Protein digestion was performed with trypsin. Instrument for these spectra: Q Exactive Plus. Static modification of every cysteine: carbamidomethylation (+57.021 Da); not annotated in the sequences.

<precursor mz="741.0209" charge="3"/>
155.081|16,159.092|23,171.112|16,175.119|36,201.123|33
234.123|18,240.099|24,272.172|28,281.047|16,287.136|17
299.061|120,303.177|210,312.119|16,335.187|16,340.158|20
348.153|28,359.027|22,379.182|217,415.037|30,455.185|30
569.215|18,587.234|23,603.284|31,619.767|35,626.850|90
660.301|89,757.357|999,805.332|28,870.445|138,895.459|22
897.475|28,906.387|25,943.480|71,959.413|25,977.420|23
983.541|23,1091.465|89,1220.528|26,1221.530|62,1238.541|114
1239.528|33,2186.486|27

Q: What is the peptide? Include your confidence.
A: EAEQEFATANFLLPGGQDQR (firm, 99%)

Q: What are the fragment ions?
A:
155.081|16 internal-PG,159.092|23 none,171.112|16 none,175.119|36 y1,201.123|33 none
234.123|18 none,240.099|24 none,272.172|28 none,281.047|16 none,287.136|17 internal-TAN
299.061|120 none,303.177|210 y2,312.119|16 b3-H2O,335.187|16 none,340.158|20 none
348.153|28 internal-EFA,359.027|22 none,379.182|217 y7^2+,415.037|30 none,455.185|30 internal-PGGQD
569.215|18 b5-H2O,587.234|23 b5,603.284|31 y5,619.767|35 none,626.850|90 none
660.301|89 y6,757.357|999 y7,805.332|28 b7,870.445|138 y8,895.459|22 none
897.475|28 none,906.387|25 b8,943.480|71 none,959.413|25 b9-H2O,977.420|23 b9
983.541|23 y9,1091.465|89 b10,1220.528|26 b11-H2O,1221.530|62 none,1238.541|114 b11
1239.528|33 none,2186.486|27 none

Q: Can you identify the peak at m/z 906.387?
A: m/z 906.387 is identified as b8, representing the first 8 residues (EAEQEFAT), charge 1+.

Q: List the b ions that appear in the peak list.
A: b5, b7, b8, b9, b10 and b11.